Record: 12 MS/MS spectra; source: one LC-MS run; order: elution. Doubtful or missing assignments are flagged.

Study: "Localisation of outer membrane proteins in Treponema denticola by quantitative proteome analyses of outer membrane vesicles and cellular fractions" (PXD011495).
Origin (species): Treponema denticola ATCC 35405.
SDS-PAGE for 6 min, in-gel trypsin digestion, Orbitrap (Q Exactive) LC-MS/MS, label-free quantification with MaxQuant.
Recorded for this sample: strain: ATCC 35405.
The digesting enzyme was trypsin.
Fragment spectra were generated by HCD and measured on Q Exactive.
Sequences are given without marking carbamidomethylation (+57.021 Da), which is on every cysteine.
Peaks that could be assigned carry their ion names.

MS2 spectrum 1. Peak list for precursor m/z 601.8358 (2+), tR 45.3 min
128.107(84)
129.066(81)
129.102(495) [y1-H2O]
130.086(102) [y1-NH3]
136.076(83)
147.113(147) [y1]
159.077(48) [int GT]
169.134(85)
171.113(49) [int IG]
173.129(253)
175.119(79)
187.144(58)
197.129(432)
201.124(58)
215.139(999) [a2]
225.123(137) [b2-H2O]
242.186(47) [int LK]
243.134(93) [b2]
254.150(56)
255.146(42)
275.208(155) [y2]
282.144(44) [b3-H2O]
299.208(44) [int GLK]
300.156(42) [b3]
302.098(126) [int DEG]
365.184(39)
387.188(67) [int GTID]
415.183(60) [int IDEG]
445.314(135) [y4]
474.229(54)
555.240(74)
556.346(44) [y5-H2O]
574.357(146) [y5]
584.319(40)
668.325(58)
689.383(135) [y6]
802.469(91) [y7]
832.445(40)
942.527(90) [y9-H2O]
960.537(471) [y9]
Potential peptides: {"[Acetyl]-SIGTIDEGLKK": "good, 85%"}
Error: +1.4 ppm; Backbone bonds with an ion: 8 of 10; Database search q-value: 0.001; Source protein: Flagellin (TDE_1477, Q73MN1); Location: 199-209; Taxon: Treponema denticola

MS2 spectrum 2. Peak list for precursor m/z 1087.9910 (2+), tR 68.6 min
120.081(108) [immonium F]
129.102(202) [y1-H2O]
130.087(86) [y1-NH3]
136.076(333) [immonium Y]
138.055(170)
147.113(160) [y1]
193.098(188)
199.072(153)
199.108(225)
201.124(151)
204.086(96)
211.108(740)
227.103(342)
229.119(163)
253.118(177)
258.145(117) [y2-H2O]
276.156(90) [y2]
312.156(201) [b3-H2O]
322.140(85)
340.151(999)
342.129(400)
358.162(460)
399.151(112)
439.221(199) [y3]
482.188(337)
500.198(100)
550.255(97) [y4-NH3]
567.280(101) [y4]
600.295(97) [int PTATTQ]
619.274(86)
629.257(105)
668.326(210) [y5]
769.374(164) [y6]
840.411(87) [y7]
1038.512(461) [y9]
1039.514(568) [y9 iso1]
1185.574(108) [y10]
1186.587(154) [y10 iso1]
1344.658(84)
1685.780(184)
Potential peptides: {"VSE[Methyl]M[Oxidation]PE[Methyl]DGTFPTATTQYEK": "tentative, 55%", "VSE[Methyl]M[Oxidation]PED[Methyl]GTFPTATTQYEK": "speculative, 10%"}

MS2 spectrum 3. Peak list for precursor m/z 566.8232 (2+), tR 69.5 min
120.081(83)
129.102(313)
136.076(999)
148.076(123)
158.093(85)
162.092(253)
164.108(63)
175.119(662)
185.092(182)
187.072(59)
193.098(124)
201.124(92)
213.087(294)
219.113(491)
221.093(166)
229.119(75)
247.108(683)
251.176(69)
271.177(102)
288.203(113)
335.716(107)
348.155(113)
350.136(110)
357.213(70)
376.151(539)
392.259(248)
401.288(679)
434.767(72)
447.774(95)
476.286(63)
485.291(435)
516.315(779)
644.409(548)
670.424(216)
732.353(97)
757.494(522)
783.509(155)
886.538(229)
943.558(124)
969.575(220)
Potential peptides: none found

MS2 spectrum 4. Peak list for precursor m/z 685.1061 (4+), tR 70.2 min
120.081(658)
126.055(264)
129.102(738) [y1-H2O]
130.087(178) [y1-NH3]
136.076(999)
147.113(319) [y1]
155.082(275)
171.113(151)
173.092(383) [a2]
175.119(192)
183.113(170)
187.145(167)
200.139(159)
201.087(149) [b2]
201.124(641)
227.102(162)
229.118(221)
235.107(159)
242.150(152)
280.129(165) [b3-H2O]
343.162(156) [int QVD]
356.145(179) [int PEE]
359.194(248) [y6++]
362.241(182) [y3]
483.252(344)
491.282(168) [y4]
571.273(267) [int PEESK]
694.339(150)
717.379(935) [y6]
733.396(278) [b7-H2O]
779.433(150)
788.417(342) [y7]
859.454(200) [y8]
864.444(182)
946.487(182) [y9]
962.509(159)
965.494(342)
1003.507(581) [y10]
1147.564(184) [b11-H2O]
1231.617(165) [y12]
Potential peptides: {"EAPPLKDIDADIQVDIGSAAPEESKK with an M+1 precursor": "good, 90%"}
Backbone bonds with an ion: 10 of 25; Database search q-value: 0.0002; Source protein: FtsK/SpoIIIE family protein (TDE_0173, Q73RB8); Location: 227-252; Taxon: Treponema denticola

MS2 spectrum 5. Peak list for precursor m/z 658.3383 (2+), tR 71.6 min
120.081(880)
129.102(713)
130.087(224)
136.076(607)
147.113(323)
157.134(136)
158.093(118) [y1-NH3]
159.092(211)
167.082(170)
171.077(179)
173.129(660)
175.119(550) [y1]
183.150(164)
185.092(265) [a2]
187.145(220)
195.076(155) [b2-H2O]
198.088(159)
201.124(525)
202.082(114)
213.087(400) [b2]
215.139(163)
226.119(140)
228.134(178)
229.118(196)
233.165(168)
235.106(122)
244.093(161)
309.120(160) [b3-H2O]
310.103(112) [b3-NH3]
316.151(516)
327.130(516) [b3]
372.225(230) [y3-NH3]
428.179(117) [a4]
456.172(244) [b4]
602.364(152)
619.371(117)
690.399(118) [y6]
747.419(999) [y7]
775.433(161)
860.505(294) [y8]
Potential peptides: {"[Delta:H(2)C(2)]-EGNEIGAMVTLR": "good, 85%"}
Error: +1.4 ppm; Backbone bonds with an ion: 6 of 11; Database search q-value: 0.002; Source protein: Large ribosomal subunit protein uL5 (rplE, Q73PM0); Location: 85-96; Taxon: Treponema denticola

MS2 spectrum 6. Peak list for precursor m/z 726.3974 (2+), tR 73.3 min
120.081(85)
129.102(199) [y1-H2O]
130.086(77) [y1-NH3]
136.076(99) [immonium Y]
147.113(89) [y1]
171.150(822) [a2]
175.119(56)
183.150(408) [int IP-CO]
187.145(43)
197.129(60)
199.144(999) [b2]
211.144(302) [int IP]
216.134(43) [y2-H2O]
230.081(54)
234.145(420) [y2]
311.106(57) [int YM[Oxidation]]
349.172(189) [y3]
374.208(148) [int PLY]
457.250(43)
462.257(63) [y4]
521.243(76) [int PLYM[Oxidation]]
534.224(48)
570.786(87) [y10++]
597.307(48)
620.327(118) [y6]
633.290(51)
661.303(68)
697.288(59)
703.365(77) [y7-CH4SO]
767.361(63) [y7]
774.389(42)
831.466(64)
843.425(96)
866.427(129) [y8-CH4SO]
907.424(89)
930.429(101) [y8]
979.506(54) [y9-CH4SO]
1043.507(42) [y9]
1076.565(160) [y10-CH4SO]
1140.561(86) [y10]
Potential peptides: {"VVIPLYM[Oxidation]GTLN[Deamidated]SK": "firm, 99%"}
Error: +4.2 ppm; Backbone bonds with an ion: 10 of 12; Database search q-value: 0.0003; Source protein: Major outer sheath protein (TDE_0405, F7IWF6); Location: 58-70; Taxon: Treponema denticola

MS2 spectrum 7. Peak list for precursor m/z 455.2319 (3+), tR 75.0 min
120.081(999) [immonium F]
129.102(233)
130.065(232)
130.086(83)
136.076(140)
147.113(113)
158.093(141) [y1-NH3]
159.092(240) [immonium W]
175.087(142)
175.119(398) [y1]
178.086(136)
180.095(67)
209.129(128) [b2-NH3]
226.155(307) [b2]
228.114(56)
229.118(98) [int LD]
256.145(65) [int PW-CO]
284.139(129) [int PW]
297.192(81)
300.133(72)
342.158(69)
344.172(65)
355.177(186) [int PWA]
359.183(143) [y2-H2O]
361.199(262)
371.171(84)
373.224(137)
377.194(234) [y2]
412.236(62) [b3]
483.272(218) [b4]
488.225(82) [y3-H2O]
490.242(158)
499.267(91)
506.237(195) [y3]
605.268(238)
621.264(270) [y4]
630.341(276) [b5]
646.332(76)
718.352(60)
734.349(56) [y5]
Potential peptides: {"KPWAFLDEW[Oxidation]R": "tentative, 50%", "KPW[Oxidation]AFLDEWR": "speculative, 5%"}

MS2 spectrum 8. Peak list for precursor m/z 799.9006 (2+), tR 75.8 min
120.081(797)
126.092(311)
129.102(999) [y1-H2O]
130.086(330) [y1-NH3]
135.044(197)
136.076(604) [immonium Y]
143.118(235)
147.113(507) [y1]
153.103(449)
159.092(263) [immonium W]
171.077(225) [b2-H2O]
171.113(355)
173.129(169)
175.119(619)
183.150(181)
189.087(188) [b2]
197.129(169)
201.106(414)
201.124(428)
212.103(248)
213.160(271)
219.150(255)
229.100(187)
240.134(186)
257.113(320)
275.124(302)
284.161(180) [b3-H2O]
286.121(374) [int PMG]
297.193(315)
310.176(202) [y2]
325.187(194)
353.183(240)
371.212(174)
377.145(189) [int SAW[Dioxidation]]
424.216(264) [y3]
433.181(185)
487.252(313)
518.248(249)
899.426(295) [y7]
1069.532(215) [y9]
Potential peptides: {"STLPMGISAW[Dioxidation]VNYK": "speculative, 35%"}

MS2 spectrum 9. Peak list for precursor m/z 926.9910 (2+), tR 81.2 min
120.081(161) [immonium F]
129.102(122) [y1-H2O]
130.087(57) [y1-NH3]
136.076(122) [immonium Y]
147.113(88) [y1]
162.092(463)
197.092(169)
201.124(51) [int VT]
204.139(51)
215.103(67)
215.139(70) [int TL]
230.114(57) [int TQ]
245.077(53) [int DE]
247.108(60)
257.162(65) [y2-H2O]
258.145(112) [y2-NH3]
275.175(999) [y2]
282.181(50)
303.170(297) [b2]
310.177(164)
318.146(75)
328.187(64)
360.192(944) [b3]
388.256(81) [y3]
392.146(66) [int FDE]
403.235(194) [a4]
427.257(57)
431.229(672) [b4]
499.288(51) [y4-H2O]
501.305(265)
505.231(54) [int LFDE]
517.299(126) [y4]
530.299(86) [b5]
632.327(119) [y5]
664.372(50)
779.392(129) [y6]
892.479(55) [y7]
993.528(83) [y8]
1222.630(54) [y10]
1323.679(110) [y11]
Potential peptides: {"[Delta:H(2)C(2)]-LYGAVTTQTLFDELQK": "good, 90%"}
Error: +3.0 ppm; Backbone bonds with an ion: 13 of 15; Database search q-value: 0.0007; Source protein: Large ribosomal subunit protein bL9 (rplI, Q73M35); Location: 89-104; Taxon: Treponema denticola

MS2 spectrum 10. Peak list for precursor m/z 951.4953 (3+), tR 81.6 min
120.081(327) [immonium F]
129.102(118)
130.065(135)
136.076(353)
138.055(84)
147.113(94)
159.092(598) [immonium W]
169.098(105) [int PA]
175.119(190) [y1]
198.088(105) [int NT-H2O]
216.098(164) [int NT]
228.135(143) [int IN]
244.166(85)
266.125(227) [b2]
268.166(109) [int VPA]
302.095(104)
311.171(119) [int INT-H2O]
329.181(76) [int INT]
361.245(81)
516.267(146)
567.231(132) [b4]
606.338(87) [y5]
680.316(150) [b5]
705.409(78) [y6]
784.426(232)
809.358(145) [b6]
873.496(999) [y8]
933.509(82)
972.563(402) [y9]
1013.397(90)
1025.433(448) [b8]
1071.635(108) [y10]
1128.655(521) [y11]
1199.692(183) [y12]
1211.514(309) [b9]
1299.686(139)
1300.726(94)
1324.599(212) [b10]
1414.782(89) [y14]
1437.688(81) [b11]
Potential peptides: {"HQWDIETDWIINTAGVVPAVFNAVR with an M+1 precursor": "firm, 99%"}
Backbone bonds with an ion: 16 of 24; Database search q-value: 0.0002; Source protein: cysteine-S-conjugate beta-lyase (TDE_1669, Q73M41); Location: 83-107; Taxon: Treponema denticola

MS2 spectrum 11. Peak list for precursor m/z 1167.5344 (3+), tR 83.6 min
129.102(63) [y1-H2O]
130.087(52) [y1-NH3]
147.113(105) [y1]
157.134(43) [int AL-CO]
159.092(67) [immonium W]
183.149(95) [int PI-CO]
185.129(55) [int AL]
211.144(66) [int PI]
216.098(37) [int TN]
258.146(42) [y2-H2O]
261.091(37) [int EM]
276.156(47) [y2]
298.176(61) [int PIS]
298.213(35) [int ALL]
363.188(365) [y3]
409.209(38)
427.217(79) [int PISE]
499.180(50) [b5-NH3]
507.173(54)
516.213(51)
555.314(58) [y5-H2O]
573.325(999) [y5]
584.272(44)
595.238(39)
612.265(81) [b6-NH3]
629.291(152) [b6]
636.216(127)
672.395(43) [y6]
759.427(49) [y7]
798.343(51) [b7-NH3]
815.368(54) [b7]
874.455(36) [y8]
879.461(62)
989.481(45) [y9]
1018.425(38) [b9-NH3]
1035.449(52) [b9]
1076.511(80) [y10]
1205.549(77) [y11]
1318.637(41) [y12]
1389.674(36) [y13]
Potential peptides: {"ADTNNIWGYWSDEMEALLAIESDDSVPISEK with an M+2 precursor": "firm, 99%"}
Backbone bonds with an ion: 15 of 30; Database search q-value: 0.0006; Source protein: Oligopeptide/dipeptide ABC transporter, periplasmic peptide-binding protein, putative (TDE_0985, Q73P15); Location: 525-555; Taxon: Treponema denticola

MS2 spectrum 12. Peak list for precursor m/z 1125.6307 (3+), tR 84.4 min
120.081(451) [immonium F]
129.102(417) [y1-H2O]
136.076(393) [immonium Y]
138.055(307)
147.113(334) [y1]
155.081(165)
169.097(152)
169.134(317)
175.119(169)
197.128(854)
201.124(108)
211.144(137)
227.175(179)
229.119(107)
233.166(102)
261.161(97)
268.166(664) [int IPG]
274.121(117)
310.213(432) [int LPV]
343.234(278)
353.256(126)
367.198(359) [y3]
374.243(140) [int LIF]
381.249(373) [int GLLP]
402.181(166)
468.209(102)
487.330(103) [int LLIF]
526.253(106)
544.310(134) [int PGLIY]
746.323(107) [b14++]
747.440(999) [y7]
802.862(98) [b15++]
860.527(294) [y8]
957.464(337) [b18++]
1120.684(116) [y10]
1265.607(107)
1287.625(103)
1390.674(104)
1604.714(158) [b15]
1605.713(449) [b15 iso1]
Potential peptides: {"TGECSISNFMHGGLLPVILLIFLIPGLIYGK with an M+2 precursor": "good, 90%"}
Backbone bonds with an ion: 8 of 30; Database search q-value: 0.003; Source protein: Efflux pump component MtrF (mtrF, Q73K91); Location: 300-330; Taxon: Treponema denticola